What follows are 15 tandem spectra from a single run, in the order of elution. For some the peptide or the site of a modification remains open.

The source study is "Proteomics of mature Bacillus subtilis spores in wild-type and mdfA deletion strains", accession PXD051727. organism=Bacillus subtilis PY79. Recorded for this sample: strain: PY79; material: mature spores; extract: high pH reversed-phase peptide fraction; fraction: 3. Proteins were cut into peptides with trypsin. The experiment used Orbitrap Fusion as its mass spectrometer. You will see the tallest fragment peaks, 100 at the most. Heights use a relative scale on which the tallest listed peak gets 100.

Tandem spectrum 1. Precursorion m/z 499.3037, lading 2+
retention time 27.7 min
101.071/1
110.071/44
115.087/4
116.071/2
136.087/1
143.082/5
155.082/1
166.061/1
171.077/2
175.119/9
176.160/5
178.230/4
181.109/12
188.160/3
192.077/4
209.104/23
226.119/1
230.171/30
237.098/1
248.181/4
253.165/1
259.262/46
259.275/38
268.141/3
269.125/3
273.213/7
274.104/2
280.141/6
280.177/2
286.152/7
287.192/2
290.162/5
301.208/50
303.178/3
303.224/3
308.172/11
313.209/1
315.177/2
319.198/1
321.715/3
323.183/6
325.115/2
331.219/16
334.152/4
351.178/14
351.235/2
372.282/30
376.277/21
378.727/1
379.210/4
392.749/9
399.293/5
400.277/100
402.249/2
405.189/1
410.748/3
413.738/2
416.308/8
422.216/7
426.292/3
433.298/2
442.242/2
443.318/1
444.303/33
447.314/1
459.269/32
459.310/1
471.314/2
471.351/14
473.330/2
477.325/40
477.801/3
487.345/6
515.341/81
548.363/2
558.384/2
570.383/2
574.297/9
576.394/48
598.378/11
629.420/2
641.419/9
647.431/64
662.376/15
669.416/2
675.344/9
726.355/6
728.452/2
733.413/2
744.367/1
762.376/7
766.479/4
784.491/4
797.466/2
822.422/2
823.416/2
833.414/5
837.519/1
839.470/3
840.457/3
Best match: [Acetyl]-K[TMT6plex]TPAPGR - tentative
Fragment matches: {"175.119": "y(1)", "230.171": "cleaved tag", "372.282": "a(1)", "400.277": "b(1)", "473.330": "a(2)", "570.383": "a(3)", "598.378": "b(3)", "641.419": "a(4)", "669.416": "b(4)"}
Likely also present: [TMT6plex]-TIAM[Oxidation]ASTDGVQR (3+), giving y(2) 303.178, y(3) 402.249, b(2) 444.303, y(4) 459.269, b(3) 515.341, y(5) 574.297, b(4) 662.376, y(6) 675.344, b(5) 733.413, y(7) 762.376, y(8) 833.414

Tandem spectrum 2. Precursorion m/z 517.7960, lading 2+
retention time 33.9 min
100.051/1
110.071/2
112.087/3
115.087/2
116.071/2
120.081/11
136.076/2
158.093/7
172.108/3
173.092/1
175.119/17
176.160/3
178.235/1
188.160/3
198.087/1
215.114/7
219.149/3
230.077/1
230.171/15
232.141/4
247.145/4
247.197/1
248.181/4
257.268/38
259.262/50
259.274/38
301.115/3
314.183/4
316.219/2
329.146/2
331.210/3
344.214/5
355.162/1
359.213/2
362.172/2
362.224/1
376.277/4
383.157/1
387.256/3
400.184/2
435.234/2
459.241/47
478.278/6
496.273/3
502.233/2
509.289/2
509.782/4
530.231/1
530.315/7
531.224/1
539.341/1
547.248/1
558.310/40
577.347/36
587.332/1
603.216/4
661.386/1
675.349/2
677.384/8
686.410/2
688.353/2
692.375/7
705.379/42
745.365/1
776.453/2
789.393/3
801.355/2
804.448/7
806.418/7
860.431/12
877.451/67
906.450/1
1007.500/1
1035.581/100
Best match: unidentified

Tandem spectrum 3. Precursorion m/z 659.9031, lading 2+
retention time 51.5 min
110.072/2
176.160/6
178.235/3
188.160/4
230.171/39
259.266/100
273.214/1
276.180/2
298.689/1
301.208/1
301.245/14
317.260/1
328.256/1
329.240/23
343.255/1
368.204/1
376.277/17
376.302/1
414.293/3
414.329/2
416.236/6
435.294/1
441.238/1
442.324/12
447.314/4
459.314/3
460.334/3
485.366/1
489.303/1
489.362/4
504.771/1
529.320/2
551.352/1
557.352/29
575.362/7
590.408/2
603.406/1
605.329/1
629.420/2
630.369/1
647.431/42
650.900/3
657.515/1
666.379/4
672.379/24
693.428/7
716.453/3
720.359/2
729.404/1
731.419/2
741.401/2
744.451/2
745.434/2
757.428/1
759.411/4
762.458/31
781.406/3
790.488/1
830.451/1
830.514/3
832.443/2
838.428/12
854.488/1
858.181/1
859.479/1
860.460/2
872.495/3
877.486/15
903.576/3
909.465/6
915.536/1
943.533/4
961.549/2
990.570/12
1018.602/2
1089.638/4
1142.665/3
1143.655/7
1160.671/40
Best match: [TMT6plex]-ADLETIAK[TMT6plex] - fair
Fragment matches: {"230.171": "cleaved tag", "273.214": "a(1)", "301.208": "b(1)", "376.277": "y(1)", "416.236": "b(2)", "447.314": "y(2)", "529.320": "b(3)", "650.900": "precursor-H2O^2+", "731.419": "a(5)", "741.401": "b(5)-H2O", "759.411": "b(5)", "790.488": "y(5)", "854.488": "b(6)-H2O", "872.495": "b(6)", "903.576": "y(6)", "915.536": "a(7)", "943.533": "b(7)", "1018.602": "y(7)"}

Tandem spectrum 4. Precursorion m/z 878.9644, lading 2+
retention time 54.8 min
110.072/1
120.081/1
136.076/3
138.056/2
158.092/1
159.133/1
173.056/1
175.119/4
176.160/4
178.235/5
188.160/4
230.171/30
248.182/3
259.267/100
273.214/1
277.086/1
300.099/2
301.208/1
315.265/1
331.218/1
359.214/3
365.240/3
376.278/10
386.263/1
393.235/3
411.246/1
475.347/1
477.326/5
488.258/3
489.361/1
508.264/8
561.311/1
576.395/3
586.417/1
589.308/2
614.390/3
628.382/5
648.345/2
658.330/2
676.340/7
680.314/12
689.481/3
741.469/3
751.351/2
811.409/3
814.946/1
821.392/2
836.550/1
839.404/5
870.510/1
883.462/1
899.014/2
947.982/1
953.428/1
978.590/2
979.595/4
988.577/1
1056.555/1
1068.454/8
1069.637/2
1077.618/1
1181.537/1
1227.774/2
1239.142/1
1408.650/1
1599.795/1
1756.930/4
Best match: not identified

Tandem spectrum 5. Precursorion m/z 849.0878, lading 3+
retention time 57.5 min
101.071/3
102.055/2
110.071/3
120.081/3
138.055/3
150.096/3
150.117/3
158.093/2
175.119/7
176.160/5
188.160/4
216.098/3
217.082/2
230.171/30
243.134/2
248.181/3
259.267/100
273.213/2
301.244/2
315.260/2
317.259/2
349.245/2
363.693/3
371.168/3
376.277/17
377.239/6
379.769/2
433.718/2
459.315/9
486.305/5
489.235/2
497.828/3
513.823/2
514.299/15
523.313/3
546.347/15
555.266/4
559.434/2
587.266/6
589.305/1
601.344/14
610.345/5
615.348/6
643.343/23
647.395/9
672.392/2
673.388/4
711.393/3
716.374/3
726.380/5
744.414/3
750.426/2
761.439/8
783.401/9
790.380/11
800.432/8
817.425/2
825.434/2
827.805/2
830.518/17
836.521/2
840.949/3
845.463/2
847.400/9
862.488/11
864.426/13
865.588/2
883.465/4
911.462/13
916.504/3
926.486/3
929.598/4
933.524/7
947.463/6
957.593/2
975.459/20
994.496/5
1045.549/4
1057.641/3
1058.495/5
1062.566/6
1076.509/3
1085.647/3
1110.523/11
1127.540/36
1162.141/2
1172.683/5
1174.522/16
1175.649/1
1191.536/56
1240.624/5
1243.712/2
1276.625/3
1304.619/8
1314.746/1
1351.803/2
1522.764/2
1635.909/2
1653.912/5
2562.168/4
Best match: none found
Some peaks fit a peptide that may have been co-isolated: [TMT6plex]-FHEM[Oxidation]GQTDLLEATNTSM[Oxidation]K[TMT6plex] (3+), giving y(1) 376.277, b(2) 514.299, y(2) 523.313, y(3) 610.345, b(3) 643.343, y(4) 711.393, b(4) 790.380, y(5) 825.434, b(5) 847.400, y(6) 926.486, b(6) 975.459, b(7) 1076.509, b(8) 1191.536, b(9) 1304.619

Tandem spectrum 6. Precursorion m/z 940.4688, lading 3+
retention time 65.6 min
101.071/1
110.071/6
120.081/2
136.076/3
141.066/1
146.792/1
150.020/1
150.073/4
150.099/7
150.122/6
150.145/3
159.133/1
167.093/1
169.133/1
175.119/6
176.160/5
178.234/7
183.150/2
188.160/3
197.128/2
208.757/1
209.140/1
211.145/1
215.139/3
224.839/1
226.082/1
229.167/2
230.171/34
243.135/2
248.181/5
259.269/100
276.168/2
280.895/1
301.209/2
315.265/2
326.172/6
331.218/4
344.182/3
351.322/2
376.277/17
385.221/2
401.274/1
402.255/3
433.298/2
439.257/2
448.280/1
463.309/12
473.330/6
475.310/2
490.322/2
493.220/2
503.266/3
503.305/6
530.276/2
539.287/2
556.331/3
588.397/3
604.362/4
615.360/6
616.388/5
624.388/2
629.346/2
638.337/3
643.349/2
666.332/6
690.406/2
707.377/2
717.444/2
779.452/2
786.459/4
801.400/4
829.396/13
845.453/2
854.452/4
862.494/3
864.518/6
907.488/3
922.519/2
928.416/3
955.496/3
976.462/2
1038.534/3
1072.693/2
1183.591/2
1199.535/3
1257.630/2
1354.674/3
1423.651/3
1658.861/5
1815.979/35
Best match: [TMT6plex]-EGSYYPGTDQNAEGSAVFINNK[TMT6plex] - good
Fragment matches: {"101.071": "imm(Q)", "120.081": "imm(F)", "136.076": "imm(Y)", "230.171": "cleaved tag", "331.218": "a(1)", "376.277": "y(1)", "490.322": "y(2)", "503.266": "b(3)", "604.362": "y(3)", "638.337": "a(4)", "666.332": "b(4)", "717.444": "y(4)", "801.400": "a(5)", "829.396": "b(5)", "864.518": "y(5)", "1199.535": "b(9)", "1423.651": "b(11)-H2O"}

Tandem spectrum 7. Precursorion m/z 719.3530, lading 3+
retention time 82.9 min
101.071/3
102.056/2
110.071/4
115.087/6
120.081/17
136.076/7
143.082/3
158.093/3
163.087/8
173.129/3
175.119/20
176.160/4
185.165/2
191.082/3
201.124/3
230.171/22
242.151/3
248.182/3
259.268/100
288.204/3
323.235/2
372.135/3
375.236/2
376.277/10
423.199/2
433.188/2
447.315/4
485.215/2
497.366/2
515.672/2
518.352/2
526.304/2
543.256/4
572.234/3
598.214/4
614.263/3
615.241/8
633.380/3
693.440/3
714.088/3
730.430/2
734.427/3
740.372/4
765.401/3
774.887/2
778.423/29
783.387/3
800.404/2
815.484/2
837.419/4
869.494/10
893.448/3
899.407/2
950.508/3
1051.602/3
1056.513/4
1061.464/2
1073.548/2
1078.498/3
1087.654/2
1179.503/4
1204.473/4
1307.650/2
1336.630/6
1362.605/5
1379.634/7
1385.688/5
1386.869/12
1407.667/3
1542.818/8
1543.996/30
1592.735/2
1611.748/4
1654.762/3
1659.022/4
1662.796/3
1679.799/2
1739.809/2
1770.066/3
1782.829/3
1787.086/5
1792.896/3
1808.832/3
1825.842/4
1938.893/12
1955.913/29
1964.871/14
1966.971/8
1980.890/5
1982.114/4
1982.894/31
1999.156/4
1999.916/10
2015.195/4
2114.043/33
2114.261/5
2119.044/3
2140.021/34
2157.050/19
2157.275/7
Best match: no reliable match

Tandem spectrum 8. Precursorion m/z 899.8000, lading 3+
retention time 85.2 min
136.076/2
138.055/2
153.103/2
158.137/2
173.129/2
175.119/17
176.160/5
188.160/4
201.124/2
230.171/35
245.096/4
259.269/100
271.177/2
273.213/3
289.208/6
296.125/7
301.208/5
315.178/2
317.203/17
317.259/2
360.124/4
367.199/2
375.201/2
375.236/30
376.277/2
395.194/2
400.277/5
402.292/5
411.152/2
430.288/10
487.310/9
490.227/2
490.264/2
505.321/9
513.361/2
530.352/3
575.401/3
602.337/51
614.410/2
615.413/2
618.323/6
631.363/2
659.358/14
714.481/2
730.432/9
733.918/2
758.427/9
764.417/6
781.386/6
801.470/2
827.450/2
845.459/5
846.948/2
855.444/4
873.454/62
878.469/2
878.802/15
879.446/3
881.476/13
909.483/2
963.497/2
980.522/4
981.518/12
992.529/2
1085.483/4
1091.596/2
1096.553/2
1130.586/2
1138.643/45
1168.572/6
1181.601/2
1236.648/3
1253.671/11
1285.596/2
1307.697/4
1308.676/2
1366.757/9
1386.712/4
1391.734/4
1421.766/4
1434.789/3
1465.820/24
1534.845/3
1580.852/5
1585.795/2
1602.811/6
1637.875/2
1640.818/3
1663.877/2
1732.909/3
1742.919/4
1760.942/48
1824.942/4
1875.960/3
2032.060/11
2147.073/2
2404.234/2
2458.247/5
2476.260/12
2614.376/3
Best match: unassigned

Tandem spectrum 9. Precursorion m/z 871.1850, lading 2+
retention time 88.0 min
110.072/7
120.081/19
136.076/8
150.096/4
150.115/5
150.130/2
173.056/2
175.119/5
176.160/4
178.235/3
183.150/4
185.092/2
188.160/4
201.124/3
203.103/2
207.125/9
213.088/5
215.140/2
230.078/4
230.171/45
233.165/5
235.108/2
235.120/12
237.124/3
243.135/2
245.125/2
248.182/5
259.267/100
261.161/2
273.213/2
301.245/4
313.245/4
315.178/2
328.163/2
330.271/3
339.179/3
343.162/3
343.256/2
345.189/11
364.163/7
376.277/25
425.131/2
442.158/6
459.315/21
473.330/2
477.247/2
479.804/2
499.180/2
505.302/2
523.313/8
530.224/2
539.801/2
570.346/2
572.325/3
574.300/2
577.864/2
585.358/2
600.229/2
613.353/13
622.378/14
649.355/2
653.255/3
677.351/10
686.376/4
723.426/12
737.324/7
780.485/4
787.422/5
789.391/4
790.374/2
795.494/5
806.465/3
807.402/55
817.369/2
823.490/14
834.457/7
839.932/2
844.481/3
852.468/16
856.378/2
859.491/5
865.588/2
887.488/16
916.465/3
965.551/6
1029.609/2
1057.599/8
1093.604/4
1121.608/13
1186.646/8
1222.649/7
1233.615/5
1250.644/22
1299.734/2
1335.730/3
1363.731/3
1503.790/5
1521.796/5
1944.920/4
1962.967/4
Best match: not identified

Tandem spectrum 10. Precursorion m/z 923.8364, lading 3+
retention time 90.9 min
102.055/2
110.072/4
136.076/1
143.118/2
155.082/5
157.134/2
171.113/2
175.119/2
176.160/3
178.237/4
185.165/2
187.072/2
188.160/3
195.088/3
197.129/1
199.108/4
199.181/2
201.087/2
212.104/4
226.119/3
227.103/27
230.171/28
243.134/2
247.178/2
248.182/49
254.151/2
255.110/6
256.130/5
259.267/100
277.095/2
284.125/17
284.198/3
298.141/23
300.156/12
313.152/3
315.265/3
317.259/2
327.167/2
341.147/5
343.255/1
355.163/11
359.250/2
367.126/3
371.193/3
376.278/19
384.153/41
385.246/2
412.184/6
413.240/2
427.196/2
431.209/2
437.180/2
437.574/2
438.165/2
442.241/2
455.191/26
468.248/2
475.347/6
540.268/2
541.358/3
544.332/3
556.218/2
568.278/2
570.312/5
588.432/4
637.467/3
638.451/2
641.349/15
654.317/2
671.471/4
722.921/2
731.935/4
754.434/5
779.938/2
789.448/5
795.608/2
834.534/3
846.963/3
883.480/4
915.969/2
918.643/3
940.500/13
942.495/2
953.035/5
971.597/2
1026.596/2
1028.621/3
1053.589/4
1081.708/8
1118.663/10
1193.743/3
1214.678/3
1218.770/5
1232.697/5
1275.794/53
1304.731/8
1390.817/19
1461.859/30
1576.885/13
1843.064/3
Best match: no reliable match

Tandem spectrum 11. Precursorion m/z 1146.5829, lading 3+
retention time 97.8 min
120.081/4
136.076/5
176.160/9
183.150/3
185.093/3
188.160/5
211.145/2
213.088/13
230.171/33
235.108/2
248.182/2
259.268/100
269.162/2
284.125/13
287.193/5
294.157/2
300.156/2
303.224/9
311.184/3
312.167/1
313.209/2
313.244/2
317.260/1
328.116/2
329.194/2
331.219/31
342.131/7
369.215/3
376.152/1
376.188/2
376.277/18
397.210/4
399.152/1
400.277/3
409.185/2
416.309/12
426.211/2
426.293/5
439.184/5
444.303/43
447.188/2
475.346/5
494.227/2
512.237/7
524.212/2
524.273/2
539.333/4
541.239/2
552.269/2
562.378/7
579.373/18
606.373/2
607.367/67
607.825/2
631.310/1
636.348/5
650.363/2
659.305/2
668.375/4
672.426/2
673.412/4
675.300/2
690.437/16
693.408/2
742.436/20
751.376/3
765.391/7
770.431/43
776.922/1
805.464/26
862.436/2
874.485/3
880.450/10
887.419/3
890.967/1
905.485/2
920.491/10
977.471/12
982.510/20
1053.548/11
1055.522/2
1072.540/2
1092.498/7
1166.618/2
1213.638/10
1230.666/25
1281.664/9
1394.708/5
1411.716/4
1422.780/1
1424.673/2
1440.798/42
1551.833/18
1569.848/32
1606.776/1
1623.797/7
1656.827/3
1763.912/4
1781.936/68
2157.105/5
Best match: unassigned

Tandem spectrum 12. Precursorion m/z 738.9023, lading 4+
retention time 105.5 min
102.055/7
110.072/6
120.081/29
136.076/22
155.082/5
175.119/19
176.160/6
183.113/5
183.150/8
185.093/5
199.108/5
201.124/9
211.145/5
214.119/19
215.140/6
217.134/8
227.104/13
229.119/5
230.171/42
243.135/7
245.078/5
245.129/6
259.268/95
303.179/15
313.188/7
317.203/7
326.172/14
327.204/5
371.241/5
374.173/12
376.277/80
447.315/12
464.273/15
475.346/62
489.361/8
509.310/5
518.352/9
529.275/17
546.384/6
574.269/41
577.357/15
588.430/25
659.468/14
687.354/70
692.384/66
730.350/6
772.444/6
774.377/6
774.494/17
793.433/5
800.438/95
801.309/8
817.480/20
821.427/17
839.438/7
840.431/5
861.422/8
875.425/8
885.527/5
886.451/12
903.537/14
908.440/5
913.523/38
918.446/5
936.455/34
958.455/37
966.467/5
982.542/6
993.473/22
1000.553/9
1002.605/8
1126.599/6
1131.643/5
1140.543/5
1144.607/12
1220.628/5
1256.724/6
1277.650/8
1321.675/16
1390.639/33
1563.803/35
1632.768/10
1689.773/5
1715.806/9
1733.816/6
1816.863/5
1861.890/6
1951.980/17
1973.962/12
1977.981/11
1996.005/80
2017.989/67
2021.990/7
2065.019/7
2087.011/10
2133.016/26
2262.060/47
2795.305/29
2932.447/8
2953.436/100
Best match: none found

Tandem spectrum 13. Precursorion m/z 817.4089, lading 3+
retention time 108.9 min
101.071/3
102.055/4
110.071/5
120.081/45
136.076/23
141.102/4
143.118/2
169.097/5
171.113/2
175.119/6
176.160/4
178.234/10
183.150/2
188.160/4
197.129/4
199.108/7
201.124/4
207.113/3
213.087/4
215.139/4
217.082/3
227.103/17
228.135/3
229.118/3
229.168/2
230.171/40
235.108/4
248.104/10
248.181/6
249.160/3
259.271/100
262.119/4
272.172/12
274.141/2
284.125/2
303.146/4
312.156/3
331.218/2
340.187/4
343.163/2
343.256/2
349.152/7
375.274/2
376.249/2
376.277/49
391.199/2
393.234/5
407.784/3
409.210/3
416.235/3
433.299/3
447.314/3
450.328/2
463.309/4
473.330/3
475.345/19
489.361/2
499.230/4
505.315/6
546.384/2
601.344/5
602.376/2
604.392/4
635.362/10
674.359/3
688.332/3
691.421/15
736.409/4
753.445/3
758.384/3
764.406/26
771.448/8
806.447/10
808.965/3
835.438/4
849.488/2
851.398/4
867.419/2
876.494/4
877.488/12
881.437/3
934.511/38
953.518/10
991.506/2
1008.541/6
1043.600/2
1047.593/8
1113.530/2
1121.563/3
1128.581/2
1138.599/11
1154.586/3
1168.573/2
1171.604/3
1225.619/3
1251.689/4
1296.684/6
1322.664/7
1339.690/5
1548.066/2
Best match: not identified

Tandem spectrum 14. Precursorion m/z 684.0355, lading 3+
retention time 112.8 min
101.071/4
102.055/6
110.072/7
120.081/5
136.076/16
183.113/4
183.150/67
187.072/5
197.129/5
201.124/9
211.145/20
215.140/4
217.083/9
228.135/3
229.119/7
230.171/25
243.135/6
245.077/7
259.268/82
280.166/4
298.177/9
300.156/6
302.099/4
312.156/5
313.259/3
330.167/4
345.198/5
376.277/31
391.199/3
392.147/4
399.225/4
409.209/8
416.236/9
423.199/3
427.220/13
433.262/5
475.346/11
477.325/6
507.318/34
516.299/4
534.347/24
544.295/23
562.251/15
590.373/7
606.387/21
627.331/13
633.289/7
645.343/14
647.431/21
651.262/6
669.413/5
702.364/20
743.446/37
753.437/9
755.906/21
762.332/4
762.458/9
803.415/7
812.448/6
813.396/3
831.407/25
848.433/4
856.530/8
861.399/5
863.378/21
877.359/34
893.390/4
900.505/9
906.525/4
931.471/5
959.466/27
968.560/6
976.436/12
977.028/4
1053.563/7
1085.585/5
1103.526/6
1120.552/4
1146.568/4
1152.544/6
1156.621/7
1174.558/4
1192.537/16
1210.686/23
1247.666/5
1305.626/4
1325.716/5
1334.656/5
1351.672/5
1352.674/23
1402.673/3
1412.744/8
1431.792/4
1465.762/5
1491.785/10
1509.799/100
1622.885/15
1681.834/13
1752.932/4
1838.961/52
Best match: unknown

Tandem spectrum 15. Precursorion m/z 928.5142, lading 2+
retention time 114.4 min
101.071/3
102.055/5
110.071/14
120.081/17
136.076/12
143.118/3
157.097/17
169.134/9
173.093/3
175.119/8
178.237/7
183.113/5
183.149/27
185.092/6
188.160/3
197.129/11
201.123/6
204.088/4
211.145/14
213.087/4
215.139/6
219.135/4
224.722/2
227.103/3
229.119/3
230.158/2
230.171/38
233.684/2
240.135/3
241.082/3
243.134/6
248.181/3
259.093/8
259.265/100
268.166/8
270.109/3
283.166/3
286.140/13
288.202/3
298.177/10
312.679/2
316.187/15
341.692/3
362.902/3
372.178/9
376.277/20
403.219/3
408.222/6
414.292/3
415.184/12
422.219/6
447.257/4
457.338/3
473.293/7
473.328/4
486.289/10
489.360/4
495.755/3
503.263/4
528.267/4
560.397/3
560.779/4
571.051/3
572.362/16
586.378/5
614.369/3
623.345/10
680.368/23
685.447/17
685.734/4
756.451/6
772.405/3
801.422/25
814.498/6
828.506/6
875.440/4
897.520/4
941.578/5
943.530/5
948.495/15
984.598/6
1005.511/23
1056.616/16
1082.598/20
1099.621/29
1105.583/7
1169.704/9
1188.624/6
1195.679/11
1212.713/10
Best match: not identified